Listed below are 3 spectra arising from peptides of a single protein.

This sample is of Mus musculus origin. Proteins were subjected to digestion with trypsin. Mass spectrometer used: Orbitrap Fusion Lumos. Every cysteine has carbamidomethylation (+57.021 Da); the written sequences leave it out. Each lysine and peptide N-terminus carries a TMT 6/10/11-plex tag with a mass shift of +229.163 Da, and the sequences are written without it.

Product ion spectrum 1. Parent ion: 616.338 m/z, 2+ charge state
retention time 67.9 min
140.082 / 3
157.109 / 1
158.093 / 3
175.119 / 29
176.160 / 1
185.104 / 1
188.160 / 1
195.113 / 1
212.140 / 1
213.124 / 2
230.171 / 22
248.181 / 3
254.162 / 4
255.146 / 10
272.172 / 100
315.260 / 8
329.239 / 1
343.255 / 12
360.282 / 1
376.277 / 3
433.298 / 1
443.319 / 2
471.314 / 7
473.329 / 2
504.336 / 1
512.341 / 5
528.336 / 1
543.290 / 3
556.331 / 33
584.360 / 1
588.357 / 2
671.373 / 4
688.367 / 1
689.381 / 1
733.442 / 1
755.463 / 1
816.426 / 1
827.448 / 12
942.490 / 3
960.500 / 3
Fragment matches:
* 175.119 = y1
* 272.172 = y2
* 543.290 = y5
* 343.255 = b1
* 471.314 = b2
* 689.381 = b3
* 960.500 = b6
* 157.109 = y1-H2O
* 158.093 = y1-NH3
* 254.162 = y2-H2O
* 255.146 = y2-NH3
* 671.373 = b3-H2O
* 942.490 = b6-H2O
* 315.260 = a1
* 443.319 = a2
* 230.171 = whole tag
Best match: IQW[Dioxidation]VGDPR
Conf.: 0.90

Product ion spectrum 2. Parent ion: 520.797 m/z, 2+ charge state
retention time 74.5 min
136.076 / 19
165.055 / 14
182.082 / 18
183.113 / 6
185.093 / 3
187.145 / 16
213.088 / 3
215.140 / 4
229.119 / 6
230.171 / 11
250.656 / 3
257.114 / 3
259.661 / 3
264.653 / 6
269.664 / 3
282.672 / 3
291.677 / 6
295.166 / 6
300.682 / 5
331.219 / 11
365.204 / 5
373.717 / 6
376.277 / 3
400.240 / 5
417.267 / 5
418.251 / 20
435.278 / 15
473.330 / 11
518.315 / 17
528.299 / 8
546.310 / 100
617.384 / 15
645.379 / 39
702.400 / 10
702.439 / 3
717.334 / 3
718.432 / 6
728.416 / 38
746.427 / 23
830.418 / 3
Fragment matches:
* 182.082 = y1
* 295.166 = y2
* 331.219 = b1
* 418.251 = b2
* 546.310 = b3
* 645.379 = b4
* 746.427 = b5
* 400.240 = b2-H2O
* 528.299 = b3-H2O
* 728.416 = b5-H2O
* 518.315 = a3
* 617.384 = a4
* 718.432 = a5
* 187.145 = int. TL-CO
* 215.140 = int. TL
* 136.076 = immonium Y
* 230.171 = whole tag
Best match: TSQVTLY
Conf.: 0.99

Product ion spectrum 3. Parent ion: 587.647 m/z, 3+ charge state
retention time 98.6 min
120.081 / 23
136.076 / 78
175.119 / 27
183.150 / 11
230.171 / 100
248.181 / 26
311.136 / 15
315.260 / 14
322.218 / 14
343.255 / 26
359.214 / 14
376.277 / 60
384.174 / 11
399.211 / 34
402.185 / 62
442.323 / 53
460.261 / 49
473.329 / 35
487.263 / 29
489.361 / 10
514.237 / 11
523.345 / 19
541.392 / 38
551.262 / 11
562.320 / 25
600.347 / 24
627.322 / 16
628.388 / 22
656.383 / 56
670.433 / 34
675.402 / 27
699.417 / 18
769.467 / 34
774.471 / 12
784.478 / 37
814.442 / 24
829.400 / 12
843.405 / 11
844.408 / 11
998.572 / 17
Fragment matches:
* 175.119 = y1
* 399.211 = y3
* 514.237 = y4
* 627.322 = y5
* 829.400 = y7
* 359.214 = b1
* 460.261 = b2
* 656.383 = b4
* 769.467 = b5
* 628.388 = a4
* 136.076 = immonium Y
* 230.171 = whole tag
Best match: Q[Deamidated]TPVLYAMLDHSR
Conf.: 0.99

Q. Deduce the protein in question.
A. Myelin protein P0 (Mpz, P27573).

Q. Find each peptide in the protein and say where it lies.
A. IQWVGDPR (99-106), TSQVTLY (139-145), QTPVLYAMLDHSR (215-227).

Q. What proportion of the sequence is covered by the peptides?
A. 28 of 248 residues; coverage 11%.